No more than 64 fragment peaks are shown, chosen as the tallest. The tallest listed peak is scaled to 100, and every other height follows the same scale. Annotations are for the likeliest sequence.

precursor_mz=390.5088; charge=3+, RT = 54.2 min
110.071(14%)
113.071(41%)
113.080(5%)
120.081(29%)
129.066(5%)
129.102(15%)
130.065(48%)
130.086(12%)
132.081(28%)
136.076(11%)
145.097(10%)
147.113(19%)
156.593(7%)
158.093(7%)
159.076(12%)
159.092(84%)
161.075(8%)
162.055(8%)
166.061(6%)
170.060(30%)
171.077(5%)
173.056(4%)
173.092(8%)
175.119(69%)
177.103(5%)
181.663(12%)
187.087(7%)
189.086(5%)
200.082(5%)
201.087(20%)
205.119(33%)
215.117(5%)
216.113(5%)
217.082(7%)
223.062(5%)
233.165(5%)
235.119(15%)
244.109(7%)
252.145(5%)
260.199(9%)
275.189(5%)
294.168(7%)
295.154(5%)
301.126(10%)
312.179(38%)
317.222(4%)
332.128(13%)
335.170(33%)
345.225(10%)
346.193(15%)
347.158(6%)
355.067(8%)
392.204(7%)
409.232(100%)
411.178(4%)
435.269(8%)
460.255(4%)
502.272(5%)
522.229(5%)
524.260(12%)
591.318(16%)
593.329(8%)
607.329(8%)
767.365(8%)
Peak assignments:
mz,ion
110.071,immonium H
156.593,y2^2
158.093,y1-17
159.092,immonium W
175.119,y1
205.119,y3^2
294.168,y2-18
295.154,y2-17
312.179,y2
347.158,y5-17^2
392.204,y3-17
409.232,y3
524.260,y4
767.365,y6
Call: WTDGWDPHR
Confidence: 0.99
Close rivals: nothing close
Elemental formula: C53H68N16O15
Precursor error: -0.4 ppm
Matched intensity: 41%
Observed mass: 1168.505 Da

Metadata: The biological material was derived from Mycobacterium tuberculosis H37Rv. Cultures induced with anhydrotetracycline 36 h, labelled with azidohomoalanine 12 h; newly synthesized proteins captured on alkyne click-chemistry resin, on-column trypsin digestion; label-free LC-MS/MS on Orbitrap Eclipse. Proteins were proteolysed with trypsin. Note that the instrument was Orbitrap Eclipse.